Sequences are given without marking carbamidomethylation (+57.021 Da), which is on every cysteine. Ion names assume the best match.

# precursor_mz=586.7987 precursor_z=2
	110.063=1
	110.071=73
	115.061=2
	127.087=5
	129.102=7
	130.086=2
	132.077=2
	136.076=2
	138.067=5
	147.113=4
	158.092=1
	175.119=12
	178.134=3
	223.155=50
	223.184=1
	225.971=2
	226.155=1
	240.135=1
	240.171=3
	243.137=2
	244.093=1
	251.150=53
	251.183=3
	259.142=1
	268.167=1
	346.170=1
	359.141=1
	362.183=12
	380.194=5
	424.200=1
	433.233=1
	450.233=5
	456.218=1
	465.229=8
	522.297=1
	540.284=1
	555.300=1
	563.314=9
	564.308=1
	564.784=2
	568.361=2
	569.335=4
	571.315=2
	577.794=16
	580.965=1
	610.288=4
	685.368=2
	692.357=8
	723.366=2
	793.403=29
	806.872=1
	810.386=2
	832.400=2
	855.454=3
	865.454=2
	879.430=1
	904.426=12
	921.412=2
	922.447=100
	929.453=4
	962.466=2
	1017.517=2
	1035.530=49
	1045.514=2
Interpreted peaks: 175.119: y1 | 450.233: y4 | 563.314: y5 | 692.357: y6 | 793.403: y7 | 922.447: y8 | 1035.530: y9 | 251.150: b2 | 380.194: b3 | 610.288: b5 | 723.366: b6 | 362.183: b6 2+ | 158.092: y1-NH3 | 259.142: y2-NH3 | 346.170: y3-NH3 | 1017.517: y9-H2O | 223.155: a2 | 577.794: precursor-H2O 2+ | 110.071: imm H
Putative peptide: HLETELSSTR [confident]
Molecular formula: C48H81N15O19 | Matched intensity: 79% | Bond coverage: 7 of 9 | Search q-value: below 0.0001 | Residues the ladder does not order: S7-T9

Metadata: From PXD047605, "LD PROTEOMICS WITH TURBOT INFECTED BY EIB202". Organism of origin: Scophthalmus maximus. Recorded for this sample: material: liver lipid droplets; time: 48 hours post-injection; treatment: PBS injection (control). Protease: trypsin. Instrument: Q Exactive HF; fragmentation: HCD.